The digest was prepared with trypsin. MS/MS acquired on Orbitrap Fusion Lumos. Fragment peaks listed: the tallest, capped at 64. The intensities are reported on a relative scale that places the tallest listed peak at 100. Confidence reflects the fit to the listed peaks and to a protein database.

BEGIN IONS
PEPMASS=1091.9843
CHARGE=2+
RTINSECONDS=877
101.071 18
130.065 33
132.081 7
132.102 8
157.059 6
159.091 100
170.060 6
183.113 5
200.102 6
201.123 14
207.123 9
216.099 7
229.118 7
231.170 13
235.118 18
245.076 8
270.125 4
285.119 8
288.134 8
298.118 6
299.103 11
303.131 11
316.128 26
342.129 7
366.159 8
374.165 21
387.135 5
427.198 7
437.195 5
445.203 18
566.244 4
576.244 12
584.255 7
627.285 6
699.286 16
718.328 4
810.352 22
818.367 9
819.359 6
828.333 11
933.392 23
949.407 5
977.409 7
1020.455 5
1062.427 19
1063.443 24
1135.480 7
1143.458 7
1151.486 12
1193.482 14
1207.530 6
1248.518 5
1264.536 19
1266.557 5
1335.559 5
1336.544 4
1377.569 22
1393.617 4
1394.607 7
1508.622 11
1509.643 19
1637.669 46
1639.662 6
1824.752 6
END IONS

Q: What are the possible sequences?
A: SSQAAMPHPEDLEDEWEVI [0.99]

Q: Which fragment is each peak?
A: 101.07: Q immonium, 132.10: y1, 157.06: b2-18, 159.09: W immonium, 231.17: y2, 285.12: b3-18, 303.13: b3, 342.13: int(PED), 366.16: int(MPH), 374.17: b4, 427.20: b5-18, 437.20: int(AMPH), 445.20: b5, 576.24: b6, 584.26: int(PEDLE), 699.29: int(PEDLED), 810.35: b8, 1151.49: b11, 1393.62: b13, 1508.62: b14, 1637.67: b15

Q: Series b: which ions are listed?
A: b3, b4, b5, b6, b8, b11, b13, b14 and b15.

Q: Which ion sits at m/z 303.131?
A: mz=303.131; ion=b3; description=the first 3 residues (SSQ), charge 1+

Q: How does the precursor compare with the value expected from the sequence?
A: Since the calculated m/z is 1091.9835, the error works out to +0.7 ppm.